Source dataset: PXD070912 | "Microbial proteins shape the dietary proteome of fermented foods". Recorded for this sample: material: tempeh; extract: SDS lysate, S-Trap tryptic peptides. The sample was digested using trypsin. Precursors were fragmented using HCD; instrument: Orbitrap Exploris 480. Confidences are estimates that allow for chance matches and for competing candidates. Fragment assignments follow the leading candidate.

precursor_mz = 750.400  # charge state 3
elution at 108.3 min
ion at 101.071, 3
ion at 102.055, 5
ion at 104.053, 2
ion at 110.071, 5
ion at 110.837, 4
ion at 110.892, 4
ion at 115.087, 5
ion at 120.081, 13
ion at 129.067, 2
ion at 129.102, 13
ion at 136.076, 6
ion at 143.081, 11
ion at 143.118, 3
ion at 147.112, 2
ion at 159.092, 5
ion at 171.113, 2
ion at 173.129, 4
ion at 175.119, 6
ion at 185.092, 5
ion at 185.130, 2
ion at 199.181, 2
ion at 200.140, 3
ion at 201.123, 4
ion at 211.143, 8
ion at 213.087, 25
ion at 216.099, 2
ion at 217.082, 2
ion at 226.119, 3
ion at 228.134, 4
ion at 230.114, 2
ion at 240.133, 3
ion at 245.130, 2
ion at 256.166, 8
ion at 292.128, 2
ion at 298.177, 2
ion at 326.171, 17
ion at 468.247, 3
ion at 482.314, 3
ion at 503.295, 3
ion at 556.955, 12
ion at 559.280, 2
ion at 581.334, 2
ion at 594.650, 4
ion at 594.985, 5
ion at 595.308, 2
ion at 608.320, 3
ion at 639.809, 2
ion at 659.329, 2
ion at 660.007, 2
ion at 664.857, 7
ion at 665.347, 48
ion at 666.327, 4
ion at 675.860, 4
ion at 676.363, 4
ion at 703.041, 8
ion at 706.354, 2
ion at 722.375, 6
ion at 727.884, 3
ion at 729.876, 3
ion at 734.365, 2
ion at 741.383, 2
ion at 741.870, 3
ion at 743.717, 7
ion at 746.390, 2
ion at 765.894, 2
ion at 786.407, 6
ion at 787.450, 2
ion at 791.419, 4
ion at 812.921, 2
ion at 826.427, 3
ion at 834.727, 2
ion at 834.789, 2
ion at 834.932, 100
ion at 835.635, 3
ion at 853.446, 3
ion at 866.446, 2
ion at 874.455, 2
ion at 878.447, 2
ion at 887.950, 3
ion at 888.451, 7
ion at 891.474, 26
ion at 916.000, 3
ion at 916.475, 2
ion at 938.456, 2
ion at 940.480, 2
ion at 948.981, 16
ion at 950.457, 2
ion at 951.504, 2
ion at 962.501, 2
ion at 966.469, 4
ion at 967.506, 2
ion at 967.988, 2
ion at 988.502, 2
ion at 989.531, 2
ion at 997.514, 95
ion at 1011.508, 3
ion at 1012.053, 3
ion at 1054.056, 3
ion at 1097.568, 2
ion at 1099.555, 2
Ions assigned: 175.12 y1 +R, 482.31 y4 +PPL, 608.32 y10++, 664.86 y11++ +L, 722.38 y12++ +D, 786.41 y13++ +Q, 834.93 y14++ +P, 891.47 y15++ +L, 948.98 y16++ +D, 997.51 y17++ +P, 665.35 y17+++, 1054.06 y18++ +L, 703.04 y18+++, 143.08 b2 +AA, 256.17 b3 +L, 468.25 b5 +PD, 581.33 b6 +L, 826.43 y14-NH3++, 940.48 y16-NH3++, 988.50 y17-H2O++, 115.09 a2, 185.09 int. PD-CO, 185.13 int. AL, 211.14 int. LP, 213.09 int. PD, 217.08 int. SE, 226.12 int. PQ, 326.17 int. LPD, 101.07 immonium Q, 102.06 immonium E, 104.05 immonium M
Proposed peptide: AALPDLPQDLVSEMMRPPLR (very high, 99%)
Modifications: none | Intensity explained: 66% | Cleavages seen: 11 of 19 | Order taken from the database: V11-R16, P17-L19